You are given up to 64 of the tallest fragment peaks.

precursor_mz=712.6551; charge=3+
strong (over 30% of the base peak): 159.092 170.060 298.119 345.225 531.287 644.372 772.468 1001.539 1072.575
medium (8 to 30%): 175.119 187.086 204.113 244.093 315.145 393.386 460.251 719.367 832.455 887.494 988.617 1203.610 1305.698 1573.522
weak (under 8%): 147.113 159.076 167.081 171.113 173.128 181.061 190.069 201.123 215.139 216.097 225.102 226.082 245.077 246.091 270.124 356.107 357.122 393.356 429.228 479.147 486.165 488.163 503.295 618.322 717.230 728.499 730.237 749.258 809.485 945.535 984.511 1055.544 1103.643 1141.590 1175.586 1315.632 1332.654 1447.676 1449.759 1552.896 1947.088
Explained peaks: 175.12 is y1 +R; 345.23 is y3 +GI; 460.25 is y4 +D; 531.29 is y5 +A; 644.37 is y6 +L; 772.47 is y7 +K; 887.49 is y8 +D; 1001.54 is y9 +N; 1072.58 is y10 +A; 1203.61 is y11 +M; 1332.65 is y12 +E; 1447.68 is y13 +D; 315.15 is b2 +WQ; 984.51 is y9-NH3; 1055.54 is y10-NH3; 1315.63 is y12-NH3; 298.12 is b2-NH3; 171.11 is int. GI; 216.10 is int. NE-CO; 226.08 is int. NE-H2O; 244.09 is int. NE; 245.08 is int. ED; 246.09 is int. MN; 488.16 is int. NEDE; 159.09 is Imm-W
Shortlist:
1. WQMNEDEMANDKLADGIR (confidence 99%)
Calculated mass: 2134.9412 Da
Error: +1.1 ppm
Explained intensity: 64%
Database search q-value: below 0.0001
Species: Schistosoma mansoni
Neutral mass: 2134.943 Da
Order not fixed by the main ion series: W1-Q2, M3-E5, G16-I17

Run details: Sample origin: Schistosoma mansoni. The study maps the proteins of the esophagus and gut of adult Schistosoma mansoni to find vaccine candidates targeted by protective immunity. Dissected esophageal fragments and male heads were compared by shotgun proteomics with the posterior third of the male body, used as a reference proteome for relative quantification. Recorded for this sample: material: esophageal fragment; time: adult, 45 days after mouse infection. Digest: trypsin.